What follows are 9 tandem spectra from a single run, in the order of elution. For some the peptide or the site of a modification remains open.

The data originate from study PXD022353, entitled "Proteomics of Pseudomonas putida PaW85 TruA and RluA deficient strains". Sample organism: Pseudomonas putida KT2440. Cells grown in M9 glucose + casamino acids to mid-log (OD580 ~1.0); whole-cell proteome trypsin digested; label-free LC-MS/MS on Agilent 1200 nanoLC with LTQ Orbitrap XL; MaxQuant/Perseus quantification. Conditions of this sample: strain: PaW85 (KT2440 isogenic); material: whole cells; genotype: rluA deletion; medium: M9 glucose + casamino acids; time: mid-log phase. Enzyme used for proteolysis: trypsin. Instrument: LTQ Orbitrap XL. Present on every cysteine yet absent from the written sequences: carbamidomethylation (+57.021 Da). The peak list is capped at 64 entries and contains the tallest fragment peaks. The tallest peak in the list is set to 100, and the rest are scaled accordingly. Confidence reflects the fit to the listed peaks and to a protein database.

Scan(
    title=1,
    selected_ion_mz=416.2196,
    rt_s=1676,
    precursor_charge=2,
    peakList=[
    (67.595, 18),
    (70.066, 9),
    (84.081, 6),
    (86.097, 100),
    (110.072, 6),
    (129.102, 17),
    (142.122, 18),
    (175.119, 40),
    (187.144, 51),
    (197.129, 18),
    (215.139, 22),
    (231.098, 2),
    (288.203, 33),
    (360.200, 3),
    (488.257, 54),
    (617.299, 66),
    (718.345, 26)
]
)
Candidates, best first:
  LTEGAANR, 99%
Measured neutral mass: 830.425 Da
What each peak is: [(86.097, "Imm-L/I"), (617.299, "y6"), (488.257, "y5"), (187.144, "a2"), (175.119, "y1"), (718.345, "y7"), (215.139, "b2"), (197.129, "b2-H2O"), (360.200, "y3"), (231.098, "int(TE)")]

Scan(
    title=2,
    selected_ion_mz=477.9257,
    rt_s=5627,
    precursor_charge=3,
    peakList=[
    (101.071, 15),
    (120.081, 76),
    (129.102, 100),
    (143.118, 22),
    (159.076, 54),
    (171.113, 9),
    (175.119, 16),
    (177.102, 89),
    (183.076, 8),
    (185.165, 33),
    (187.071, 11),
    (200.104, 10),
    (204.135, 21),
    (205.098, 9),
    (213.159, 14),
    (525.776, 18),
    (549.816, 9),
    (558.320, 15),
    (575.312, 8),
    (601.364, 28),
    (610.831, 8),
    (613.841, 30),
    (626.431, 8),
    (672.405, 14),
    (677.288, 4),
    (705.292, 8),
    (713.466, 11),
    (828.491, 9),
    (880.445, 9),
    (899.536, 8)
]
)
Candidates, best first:
  GFEAQADSPILRK, 99%
Measured neutral mass: 1430.755 Da
What each peak is: [(129.102, "y1-H2O"), (177.102, "a2"), (120.081, "Imm-F"), (101.071, "Imm-Q"), (713.466, "y6"), (205.098, "b2"), (549.816, "y10(2+)"), (828.491, "y7"), (626.431, "y5"), (899.536, "y8")]

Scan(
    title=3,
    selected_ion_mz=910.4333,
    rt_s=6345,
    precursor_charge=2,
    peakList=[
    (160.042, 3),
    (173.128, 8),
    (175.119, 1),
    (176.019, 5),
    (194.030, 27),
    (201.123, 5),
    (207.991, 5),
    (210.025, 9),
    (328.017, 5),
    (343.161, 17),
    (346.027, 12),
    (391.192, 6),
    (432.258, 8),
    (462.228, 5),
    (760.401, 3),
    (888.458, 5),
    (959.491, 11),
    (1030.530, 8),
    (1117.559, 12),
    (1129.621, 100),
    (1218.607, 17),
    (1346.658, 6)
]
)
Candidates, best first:
  LNDMQTSAAQNALASER, 50%
  LNDMQTSAAQNAIASER, 50%
Measured neutral mass: 1818.852 Da
What each peak is, taking the likeliest candidate: [(1218.607, "y12"), (343.161, "b3"), (1117.559, "y11"), (959.491, "y9"), (1030.530, "y10"), (391.192, "y3"), (1346.658, "y13"), (462.228, "y4"), (888.458, "y8"), (760.401, "y7"), (175.119, "y1")]

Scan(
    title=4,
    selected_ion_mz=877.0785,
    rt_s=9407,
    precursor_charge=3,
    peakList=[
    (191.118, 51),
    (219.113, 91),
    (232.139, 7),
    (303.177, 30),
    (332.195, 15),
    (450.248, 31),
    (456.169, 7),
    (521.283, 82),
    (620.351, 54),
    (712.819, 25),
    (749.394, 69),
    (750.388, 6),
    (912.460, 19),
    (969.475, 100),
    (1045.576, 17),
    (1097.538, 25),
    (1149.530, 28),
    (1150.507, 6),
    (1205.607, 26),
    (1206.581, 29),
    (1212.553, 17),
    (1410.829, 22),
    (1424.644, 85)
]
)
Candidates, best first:
  FALSAAKVEQCPDDQGYEVAFAGR, 99%
Measured neutral mass: 2628.214 Da
What each peak is: [(969.475, "y9"), (219.113, "b2"), (1424.644, "y13"), (521.283, "y5"), (749.394, "y7"), (620.351, "y6"), (191.118, "a2"), (450.248, "y4"), (303.177, "y3"), (1149.530, "y21(2+)"), (1205.607, "b11"), (712.819, "y13(2+)"), (1097.538, "y10"), (912.460, "y8"), (1212.553, "y11"), (1045.576, "b10"), (332.195, "b3"), (232.139, "y2"), (456.169, "int(PDDQ)")]

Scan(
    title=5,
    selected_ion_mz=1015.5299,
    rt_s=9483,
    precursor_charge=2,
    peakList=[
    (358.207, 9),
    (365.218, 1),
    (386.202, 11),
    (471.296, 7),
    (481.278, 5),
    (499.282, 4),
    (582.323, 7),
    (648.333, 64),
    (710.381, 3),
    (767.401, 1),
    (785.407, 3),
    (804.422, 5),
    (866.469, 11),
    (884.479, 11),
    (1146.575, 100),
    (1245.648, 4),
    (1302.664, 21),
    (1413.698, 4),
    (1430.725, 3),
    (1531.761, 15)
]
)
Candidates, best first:
  AGSGLLTQGVPSSAGVPADFAK, 90%
Measured neutral mass: 2029.045 Da
What each peak is: [(1146.575, "y12"), (648.333, "y6"), (1302.664, "y14"), (1531.761, "y16"), (866.469, "b10-H2O"), (884.479, "b10"), (386.202, "b5"), (358.207, "a5"), (582.323, "b7-H2O"), (804.422, "y8"), (481.278, "b6-H2O"), (499.282, "b6"), (1413.698, "y15-NH3"), (1245.648, "y13"), (710.381, "b8-H2O"), (785.407, "b9"), (1430.725, "y15"), (365.218, "y3"), (767.401, "b9-H2O")]

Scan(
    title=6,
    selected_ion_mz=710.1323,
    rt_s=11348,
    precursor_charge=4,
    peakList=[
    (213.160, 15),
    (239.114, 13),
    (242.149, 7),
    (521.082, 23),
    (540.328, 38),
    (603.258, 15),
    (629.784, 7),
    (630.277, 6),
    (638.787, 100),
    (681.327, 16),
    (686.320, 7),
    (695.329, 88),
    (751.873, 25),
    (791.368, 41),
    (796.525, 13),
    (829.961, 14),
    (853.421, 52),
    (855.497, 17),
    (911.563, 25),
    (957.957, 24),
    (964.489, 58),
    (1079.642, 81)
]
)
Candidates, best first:
  HTAADVAWHTDAILQQPADGGPLVLIK, 90%
Measured neutral mass: 2836.500 Da
What each peak is: [(638.787, "b12(2+)"), (695.329, "b13(2+)"), (1079.642, "y11"), (540.328, "y11(2+)"), (911.563, "y9"), (751.873, "b14(2+)"), (681.327, "b19(3+)"), (213.160, "int(LV)"), (239.114, "b2"), (796.525, "y8"), (629.784, "b12-H2O(2+)"), (242.149, "int(LQ)"), (686.320, "b13-H2O(2+)")]

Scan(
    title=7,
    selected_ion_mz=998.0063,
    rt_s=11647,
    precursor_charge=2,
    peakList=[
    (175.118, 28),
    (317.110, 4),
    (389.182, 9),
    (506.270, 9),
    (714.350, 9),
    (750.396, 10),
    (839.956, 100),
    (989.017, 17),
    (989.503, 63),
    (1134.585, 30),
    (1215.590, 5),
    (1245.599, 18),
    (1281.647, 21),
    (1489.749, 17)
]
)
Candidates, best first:
  SNDIQRFPSSLPFPFSR, 90%
Measured neutral mass: 1993.998 Da
What each peak is: [(839.956, "y14(2+)"), (989.503, "p-NH3(2+)"), (1134.585, "y10"), (175.118, "y1"), (1281.647, "y11"), (1245.599, "b11"), (989.017, "p-H2O(2+)"), (1489.749, "b13"), (750.396, "y6"), (714.350, "b6"), (506.270, "y4"), (317.110, "b3")]

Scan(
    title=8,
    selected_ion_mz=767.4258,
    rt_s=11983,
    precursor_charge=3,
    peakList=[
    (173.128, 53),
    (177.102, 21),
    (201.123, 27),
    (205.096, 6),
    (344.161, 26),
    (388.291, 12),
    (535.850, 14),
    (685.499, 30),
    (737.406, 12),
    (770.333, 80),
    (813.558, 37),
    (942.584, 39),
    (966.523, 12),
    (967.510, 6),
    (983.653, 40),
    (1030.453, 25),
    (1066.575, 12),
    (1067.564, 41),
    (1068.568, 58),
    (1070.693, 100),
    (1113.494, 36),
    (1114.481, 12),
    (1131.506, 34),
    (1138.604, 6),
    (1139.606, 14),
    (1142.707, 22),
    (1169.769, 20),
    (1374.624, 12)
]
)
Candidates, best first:
  KYDFSEPYTVSGIQALILKK, 90%
Measured neutral mass: 2299.256 Da
What each peak is: [(1070.693, "y10"), (770.333, "b6"), (1068.568, "b19-H2O(2+)"), (173.128, "int(TV-CO)"), (983.653, "y9"), (813.558, "y7"), (1113.494, "b9-H2O"), (1131.506, "b9"), (685.499, "y6"), (201.123, "int(TV)"), (1030.453, "b8"), (1169.769, "y11"), (535.850, "y10(2+)"), (1114.481, "b9-NH3"), (1374.624, "b12"), (388.291, "y3")]

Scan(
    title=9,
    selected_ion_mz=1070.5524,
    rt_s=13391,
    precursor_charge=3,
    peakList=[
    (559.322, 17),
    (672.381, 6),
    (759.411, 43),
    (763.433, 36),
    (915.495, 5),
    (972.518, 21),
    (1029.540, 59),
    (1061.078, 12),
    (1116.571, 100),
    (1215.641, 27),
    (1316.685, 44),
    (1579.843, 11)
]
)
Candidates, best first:
  QPLELTESTEKFDIYVTVSGGGVSGQAGAIR, 90%
Measured neutral mass: 3208.635 Da
What each peak is: [(1116.571, "y13"), (1029.540, "y12"), (1316.685, "y15"), (759.411, "y8"), (1215.641, "y14"), (972.518, "y11"), (672.381, "y7"), (915.495, "y10")]